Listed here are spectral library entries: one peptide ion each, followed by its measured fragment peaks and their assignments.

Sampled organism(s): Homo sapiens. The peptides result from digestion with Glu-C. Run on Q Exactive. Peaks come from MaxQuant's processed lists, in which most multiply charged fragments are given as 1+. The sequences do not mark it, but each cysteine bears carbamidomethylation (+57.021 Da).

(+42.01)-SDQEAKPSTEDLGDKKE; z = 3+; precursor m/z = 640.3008
{133.0608, 16}
{148.0603, 21} [y1]
{173.1285, 9}
{200.1393, 11} [internal-AK]
{201.1236, 13}
{209.1579, 5}
{226.0822, 7}
{226.1182, 7}
{227.0662, 34} [b2-H2O]
{231.0979, 5} [internal-TE]
{241.0815, 5}
{244.0927, 38} [internal-DQ]
{244.1288, 6} [internal-DK]
{245.0768, 11} [b2]
{245.1130, 5}
{257.1971, 11} [internal-KK]
{258.1082, 7} [internal-QE]
{262.1032, 18}
{276.1554, 25} [y2]
{283.1399, 7}
{355.1237, 7} [b3-H2O]
{356.1076, 8} [b3-NH3]
{373.1353, 25} [b3]
{404.2500, 32} [y3]
{429.2455, 9} [internal-GDKK]
{502.1781, 23} [b4]
{530.2100, 13} [internal-PSTED]
{542.3301, 5}
{555.2498, 7}
{573.2153, 9} [b5]
{576.2984, 46} [y5]
{658.3021, 5}
{689.3825, 40} [y6]
{692.3575, 15}
{729.3406, 7}
{804.4108, 20} [y7]
{805.4259, 9}
{815.3413, 7}
{915.4431, 8} [y8-H2O]
{933.4553, 8} [y8]
{943.4390, 6}
{969.4183, 6} [b9-NH3]
{1071.5310, 10}
{1080.5532, 13}
{1121.5347, 6} [y10]
{1152.4501, 6}
{1200.5693, 5} [y11-H2O]
{1201.5754, 5} [y11-H2O iso1]
{1218.5844, 100} [y11]
{1230.5079, 16} [b11]
{1279.6647, 26}
{1346.6798, 15} [y12]
{1417.7168, 17} [y13]
{1528.7490, 17} [y14-H2O]
{1546.7570, 13} [y14]
{1657.7910, 33} [y15-NH3]
{1664.8940, 6}
{1772.8333, 6} [y16-NH3]
{1789.8408, 13} [y16]
{1841.0680, 5}
{1858.0903, 17}
{1905.0658, 10}
{1917.0205, 17}
{1922.0977, 33}
Probability: 0.99

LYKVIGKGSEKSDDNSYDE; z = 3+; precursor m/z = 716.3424
{148.0603, 63} [y1]
{183.1489, 6}
{185.0555, 20} [internal-SD-H2O]
{185.1645, 21} [internal-VI-CO]
{186.1236, 9} [internal-GK]
{199.0707, 5} [internal-SE-H2O]
{203.0661, 15} [internal-SD]
{208.6199, 15}
{213.1593, 9} [internal-VI]
{217.0816, 7} [internal-SE]
{223.1074, 12} [internal-SY-CO]
{227.0658, 6}
{228.0499, 15}
{231.0969, 6}
{245.0764, 37} [y2-H2O]
{249.1593, 59} [a2]
{251.1021, 14} [internal-SY]
{263.0870, 100} [y2]
{277.1545, 22} [b2]
{279.0970, 24} [internal-YD]
{292.1654, 19} [internal-YK]
{326.1447, 5}
{341.2546, 10} [internal-KVI]
{391.2334, 5} [internal-YKV]
{405.2487, 16} [b3]
{419.2279, 6}
{426.1490, 6} [y3]
{486.3053, 9} [b4-H2O]
{504.3178, 66} [b4]
{617.4016, 27} [b5]
{667.3276, 9}
{673.3599, 10}
{688.4023, 10}
{688.6044, 8}
{1019.4904, 7}
{1105.4678, 12}
{1218.5568, 8}
{1268.5333, 9}
{1366.7178, 38}
{1381.6206, 7}
{1414.6987, 6}
{1427.6996, 14}
{1445.7141, 17}
{1520.7971, 23} [b14]
{1563.7659, 6}
{1591.7638, 12}
{1595.7173, 10}
{1608.7773, 15}
{1617.8107, 13} [b15-NH3]
{1634.8354, 25} [b15]
{1676.8452, 9}
{1686.8346, 19}
{1703.8518, 57} [b16-H2O]
{1721.8682, 38} [b16]
{1723.8195, 38}
{1839.9061, 10}
{1853.8403, 7} [y17-NH3]
{1856.9320, 8} [a17]
{1867.9139, 7} [b17-NH3]
{1870.8623, 17} [y17]
{1884.9172, 16} [b17]
{1999.9597, 21} [b18]
{2146.0591, 90}
{2149.0591, 95}
Probability: 0.99

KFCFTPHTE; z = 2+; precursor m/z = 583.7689
{84.0449, 4} [immonium E-H2O]
{84.0813, 59} [immonium K-NH3]
{86.0969, 18}
{87.0557, 9}
{88.0398, 8}
{101.1077, 5} [a1]
{102.0553, 4} [immonium E]
{105.0663, 3}
{110.0715, 23} [immonium H]
{120.0809, 29} [immonium F]
{129.1022, 100}
{130.0496, 3} [y1-H2O]
{133.0607, 32}
{136.0756, 3}
{148.0603, 7} [y1]
{155.1178, 2}
{165.1020, 2}
{173.1282, 2}
{185.0555, 2}
{201.1230, 2}
{207.1239, 4}
{209.0659, 3}
{213.0506, 3}
{223.1075, 2}
{228.1341, 5}
{228.1702, 6}
{230.0768, 3}
{231.0610, 4}
{231.0972, 3} [y2-H2O]
{231.1488, 4}
{235.1187, 16}
{239.1137, 3}
{248.0873, 4}
{249.1079, 9} [y2]
{299.2070, 3}
{308.1060, 4}
{329.1800, 3}
{336.1667, 2} [internal-TPH]
{368.1558, 5} [y3-H2O]
{386.1666, 5} [y3]
{409.1532, 2} [internal-CFT]
{465.2087, 10} [y4-H2O]
{483.2194, 14} [y4]
{656.3479, 3}
{684.3158, 5} [b5]
{706.3729, 5}
{741.4351, 3}
{763.3574, 3} [b6-H2O]
{781.3676, 2} [b6]
{873.3529, 3} [y7-H2O]
{890.4327, 6} [a7]
{891.3690, 5} [y7]
{918.4280, 7} [b7]
{973.4669, 2}
{1019.4764, 4} [b8]
{1020.4229, 2} [y8-H2O]
{1038.4314, 3} [y8]
{1054.4449, 2}
{1125.4749, 3}
{1131.4933, 3}
{1148.5146, 6}
{1166.5283, 8} [p]
{1253.5729, 3}
{1352.6451, 3}
Probability: 0.99

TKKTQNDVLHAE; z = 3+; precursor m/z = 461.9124
{102.0553, 12} [immonium E]
{105.0663, 6}
{110.0716, 100} [immonium H]
{129.1023, 83}
{130.0499, 9} [y1-H2O]
{148.0603, 35} [y1]
{167.0552, 5}
{195.1131, 4}
{209.1032, 10}
{209.1892, 4}
{212.1392, 7} [b2-H2O]
{216.0979, 4}
{219.0975, 21} [y2]
{230.1499, 8} [b2]
{251.1503, 19}
{298.9217, 11}
{322.1868, 6} [internal-LHA]
{341.0178, 5}
{350.2184, 7} [internal-VLH]
{356.1563, 32} [y3]
{359.0280, 64}
{376.8987, 23}
{429.0880, 24}
{444.2497, 4}
{451.0037, 4}
{465.2466, 5} [internal-DVLH]
{468.7484, 5}
{469.2418, 22} [y4]
{500.7937, 4}
{683.3369, 9} [y6]
{797.3761, 4} [y7]
{799.4346, 9}
{816.4210, 14} [b7]
{864.4224, 4}
{1007.5287, 4}
{1010.5582, 4} [b9-H2O]
{1026.4869, 4} [y9]
{1028.5721, 13} [b9]
{1135.6122, 9}
{1137.6387, 6} [a10]
{1154.5771, 21} [y10]
{1165.6342, 15} [b10]
{1254.6884, 6}
{1282.6750, 7} [y11]
{1366.7094, 8}
{1366.8134, 5}
{1383.8429, 9}
{1387.7728, 6}
{1483.8420, 5}
{1500.8640, 5}
{1537.9117, 5}
{1589.9120, 6}
{1595.8671, 11}
{1606.9434, 6}
{1612.8837, 19}
{1629.9077, 15}
{1652.9237, 6}
{1680.9146, 8}
{1698.9286, 8}
{1715.9539, 6}
{1723.9161, 8}
{1740.9355, 13}
{1757.9670, 8}
{1827.9731, 10}
Probability: 0.99